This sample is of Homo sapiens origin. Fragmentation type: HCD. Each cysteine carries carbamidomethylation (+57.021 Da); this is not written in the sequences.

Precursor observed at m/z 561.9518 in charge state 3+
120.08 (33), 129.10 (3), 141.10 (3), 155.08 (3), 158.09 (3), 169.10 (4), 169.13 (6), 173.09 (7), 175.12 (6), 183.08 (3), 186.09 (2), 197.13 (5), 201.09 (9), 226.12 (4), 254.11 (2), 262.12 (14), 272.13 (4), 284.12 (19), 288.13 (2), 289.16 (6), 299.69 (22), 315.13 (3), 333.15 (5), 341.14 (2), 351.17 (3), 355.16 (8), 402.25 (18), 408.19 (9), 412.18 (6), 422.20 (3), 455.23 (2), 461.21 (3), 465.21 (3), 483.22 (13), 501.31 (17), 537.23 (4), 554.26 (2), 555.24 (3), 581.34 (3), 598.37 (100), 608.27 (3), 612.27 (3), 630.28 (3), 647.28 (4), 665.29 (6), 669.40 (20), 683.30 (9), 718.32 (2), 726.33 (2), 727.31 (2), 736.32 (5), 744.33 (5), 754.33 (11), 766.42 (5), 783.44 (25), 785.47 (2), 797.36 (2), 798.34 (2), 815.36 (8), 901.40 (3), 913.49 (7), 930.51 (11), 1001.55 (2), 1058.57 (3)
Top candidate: EAAPADAGAFNAPVINR, very strong
Elemental formula: C73H114N22O24; Monoisotopic mass: 1682.8376 Da; Precursor error: -2.4 ppm; Protein: cAMP-dependent protein kinase type II-beta regulatory subunit (PRKAR2B, P31323); Observed mass: 1682.834 Da
Interpreted peaks: immonium F (120.08) | int(AP-CO) (141.10) | y1-NH3 (158.09) | int(AP) (169.10) | int(PV-CO) (169.13) | a2 (173.09) | y1 (175.12) | b2-H2O (183.08) | int(NA) (186.09) | int(PV) (197.13) | b2 (201.09) | b3-H2O (254.11) | int(FN) (262.12) | b3 (272.13) | int(PAD) (284.12) | y2 (289.16) | y5^2 (299.69) | int(ADAG) (315.13) | int(AFN) (333.15) | b4-H2O (351.17) | int(APAD) (355.16) | y3 (402.25) | int(PADAG) (412.18) | b5-H2O (422.20) | int(PADAGA) (483.22) | y4 (501.31) | b6-H2O (537.23) | b6 (555.24) | y5-NH3 (581.34) | y5 (598.37) | b7-H2O (608.27) | b8-H2O (665.29) | y6 (669.40) | b8 (683.30) | b9-H2O (736.32) | b9 (754.33) | y7-NH3 (766.42) | y7 (783.44) | b10 (901.40) | y8-NH3 (913.49) | y8 (930.51) | y9 (1001.55) | y10 (1058.57)